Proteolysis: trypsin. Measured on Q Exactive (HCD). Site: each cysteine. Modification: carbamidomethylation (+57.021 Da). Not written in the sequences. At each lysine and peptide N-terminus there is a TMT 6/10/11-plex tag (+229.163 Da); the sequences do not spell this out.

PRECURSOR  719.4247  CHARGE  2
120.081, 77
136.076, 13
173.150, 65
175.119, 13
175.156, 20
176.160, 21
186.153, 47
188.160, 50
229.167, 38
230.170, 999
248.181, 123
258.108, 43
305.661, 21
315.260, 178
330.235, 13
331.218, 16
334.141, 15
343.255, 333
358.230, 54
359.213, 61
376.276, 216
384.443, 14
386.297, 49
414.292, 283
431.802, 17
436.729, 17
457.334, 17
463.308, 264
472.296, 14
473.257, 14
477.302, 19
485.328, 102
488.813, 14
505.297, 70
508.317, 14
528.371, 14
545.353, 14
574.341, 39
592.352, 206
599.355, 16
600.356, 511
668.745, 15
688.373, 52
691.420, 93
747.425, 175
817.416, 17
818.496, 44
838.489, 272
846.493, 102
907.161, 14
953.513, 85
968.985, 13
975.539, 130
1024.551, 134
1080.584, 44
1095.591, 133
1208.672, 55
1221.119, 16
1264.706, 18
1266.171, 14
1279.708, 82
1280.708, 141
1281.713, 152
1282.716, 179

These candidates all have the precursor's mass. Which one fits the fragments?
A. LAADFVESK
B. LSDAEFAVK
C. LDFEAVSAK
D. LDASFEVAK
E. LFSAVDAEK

It is A, LAADFVESK. Matched fragment ions of the b and y series: 15 for A, 3 for B, 3 for C, 3 for D and 3 for E.

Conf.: 0.99
Peak identities: tag ion = 230.17, b4 = 600.36, b1 = 343.26, b2 = 414.29, y5 = 838.49, y2 = 463.31, y1 = 376.28, y3 = 592.35, a1 = 315.26, b5 = 747.43, y7 = 1024.55, y8 = 1095.59, b7 = 975.54, b3 = 485.33, b6 = 846.49, y4 = 691.42, y6 = 953.51, Imm-F = 120.08, a2 = 386.30, a6 = 818.50, int AAD = 258.11, y3-H2O = 574.34, a3 = 457.33, int ADF = 334.14